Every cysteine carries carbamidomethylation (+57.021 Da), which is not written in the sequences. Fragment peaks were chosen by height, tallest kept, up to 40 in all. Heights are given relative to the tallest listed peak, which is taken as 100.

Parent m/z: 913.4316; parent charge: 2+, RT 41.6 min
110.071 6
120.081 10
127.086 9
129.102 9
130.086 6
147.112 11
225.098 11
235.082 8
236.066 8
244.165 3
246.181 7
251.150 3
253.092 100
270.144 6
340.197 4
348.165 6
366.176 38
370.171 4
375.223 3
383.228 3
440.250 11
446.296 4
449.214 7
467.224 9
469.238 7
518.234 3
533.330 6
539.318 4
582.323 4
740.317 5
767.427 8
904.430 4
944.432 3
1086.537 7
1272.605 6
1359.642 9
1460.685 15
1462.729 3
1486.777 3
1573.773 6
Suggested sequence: DHLTSGEGFDSFSSLVK
Match confidence: confident, 99%
Chemical formula: C80H120N20O29
Precursor mass error: -2.4 ppm
Intensity explained: 79%
Bonds covered: 10 of 16
Protein: Ligand-dependent nuclear receptor-interacting factor 1 (LRIF1, Q5T3J3)
Order not shown by the fragments: D1-H2, G6-E7, G8-D10, S11-F12, S14-L15
Peak annotations:
ion	m/z
imm(H)	110.071
imm(F)	120.081
y1-H2O	129.102
y1-NH3	130.086
y1	147.112
a2	225.098
b2-H2O	235.082
y2	246.181
internal HL	251.150
b2	253.092
b3-H2O	348.165
b3	366.176
y4	446.296
b4-H2O	449.214
b4	467.224
y5	533.330
b7	740.317
y7	767.427
p-H2O^2	904.430
y10	1086.537
y12	1272.605
y13	1359.642
y14	1460.685
y15	1573.773

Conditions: The biological material was derived from Homo sapiens. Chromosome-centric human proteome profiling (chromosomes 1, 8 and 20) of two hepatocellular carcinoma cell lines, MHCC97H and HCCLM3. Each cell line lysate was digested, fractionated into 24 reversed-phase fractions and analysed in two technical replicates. Sample conditions: run type: fraction series; strain: HCCLM3; material: cells; health: hepatocellular carcinoma; method: Q Exactive, data-dependent LC-MS/MS. Tandem mass spectra were obtained by HCD.